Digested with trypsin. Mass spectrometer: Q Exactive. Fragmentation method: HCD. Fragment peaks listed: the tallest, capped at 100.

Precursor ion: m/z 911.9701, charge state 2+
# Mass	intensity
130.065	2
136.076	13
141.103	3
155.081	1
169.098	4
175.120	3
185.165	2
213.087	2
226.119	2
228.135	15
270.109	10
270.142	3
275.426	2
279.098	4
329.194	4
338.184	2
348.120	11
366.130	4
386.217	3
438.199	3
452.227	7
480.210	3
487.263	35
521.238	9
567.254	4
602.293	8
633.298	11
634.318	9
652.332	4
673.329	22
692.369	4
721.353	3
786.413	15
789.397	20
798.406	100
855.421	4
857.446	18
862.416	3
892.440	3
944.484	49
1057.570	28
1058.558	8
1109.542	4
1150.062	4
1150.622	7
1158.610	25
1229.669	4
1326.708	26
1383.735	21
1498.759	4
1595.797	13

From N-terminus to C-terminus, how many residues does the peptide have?
Residue count: 19.

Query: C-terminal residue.
Arginine, written R.

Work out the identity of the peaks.
141.103 int(PA-28), 155.081 int(GP), 169.098 int(PA), 175.120 y1, 213.087 int(PD), 226.119 int(GPA), 228.135 b2, 270.109 int(PDG), 329.194 y3, 386.217 y4, 438.199 int(PDGPA), 480.210 b5-17, 487.263 y5, 602.293 y6, 673.329 y7, 692.369 y15(2+), 786.413 y8, 789.397 y17-18(2+), 798.406 y17(2+), 855.421 y18(2+), 857.446 y9, 944.484 y10, 1057.570 y11, 1150.622 b12, 1158.610 y12, 1229.669 y13, 1326.708 y14, 1383.735 y15, 1498.759 y16, 1595.797 y17

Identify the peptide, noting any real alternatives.
INPDGPATLSAIADTGPGR
Probability: 0.99

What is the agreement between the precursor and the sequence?
Theoretical m/z = 911.9683, thus error = +1.9 ppm.

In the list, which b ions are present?
b2 and b12.

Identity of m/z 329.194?
m/z 329.194 = y3; the last 3 residues (PGR), charge 1+.